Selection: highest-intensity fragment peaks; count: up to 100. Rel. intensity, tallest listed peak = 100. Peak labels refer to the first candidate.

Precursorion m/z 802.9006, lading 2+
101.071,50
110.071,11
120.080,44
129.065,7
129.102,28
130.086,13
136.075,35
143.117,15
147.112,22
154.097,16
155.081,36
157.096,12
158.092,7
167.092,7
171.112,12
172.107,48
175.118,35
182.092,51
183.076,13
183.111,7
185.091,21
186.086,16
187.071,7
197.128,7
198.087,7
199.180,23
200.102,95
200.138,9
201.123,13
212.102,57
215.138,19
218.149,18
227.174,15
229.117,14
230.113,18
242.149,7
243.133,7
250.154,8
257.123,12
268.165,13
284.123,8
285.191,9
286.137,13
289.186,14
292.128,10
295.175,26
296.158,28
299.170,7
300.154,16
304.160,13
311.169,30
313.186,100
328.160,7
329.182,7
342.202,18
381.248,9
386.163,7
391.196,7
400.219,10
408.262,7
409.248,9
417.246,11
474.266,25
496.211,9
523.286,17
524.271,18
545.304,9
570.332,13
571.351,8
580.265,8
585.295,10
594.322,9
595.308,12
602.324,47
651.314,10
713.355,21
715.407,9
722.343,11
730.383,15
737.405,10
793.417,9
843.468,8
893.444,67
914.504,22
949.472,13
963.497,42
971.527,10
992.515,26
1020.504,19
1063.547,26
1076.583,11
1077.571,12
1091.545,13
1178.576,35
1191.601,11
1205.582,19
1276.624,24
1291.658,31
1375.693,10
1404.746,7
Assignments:
| m/z | ion |
|---|---|
| 175.118 | y1+ +R |
| 304.160 | y2+ +E |
| 580.265 | y4+ +FE |
| 651.314 | y5+ +A |
| 722.343 | y6+ +A |
| 949.472 | y8+ +NL |
| 1020.504 | y9+ +A |
| 1091.545 | y10+ +A |
| 1205.582 | y11+ +N |
| 1276.624 | y12+ +A |
| 1375.693 | y13+ +V |
| 129.065 | b1+ +[Carbamidomethyl]-A |
| 230.113 | b2+ +T |
| 329.182 | b3+ +V |
| 400.219 | b4+ +A |
| 585.295 | b6+ +NA |
| 158.092 | y1-NH3+ |
| 212.102 | b2-H2O+ |
| 311.169 | b3-H2O+ |
| 101.071 | a1+ |
| 257.123 | int(ANA) |
| 299.170 | int(ANL) |
| 328.160 | int(ANAA) |
| 120.080 | F immonium |
Possible sequences:
  [Carbamidomethyl]-ATVANAANLAAFEER - 90%
Chemical formula: C68H109N21O24; Calculated mass: 1603.7954 Da; Precursor error: -5.5 ppm; Bonds covered: 12 of 14; Stretches of unproven order: N8-L9, F12-E13

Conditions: The digestion used trypsin. Fragmentation was carried out by HCD, with Q Exactive HF as the instrument.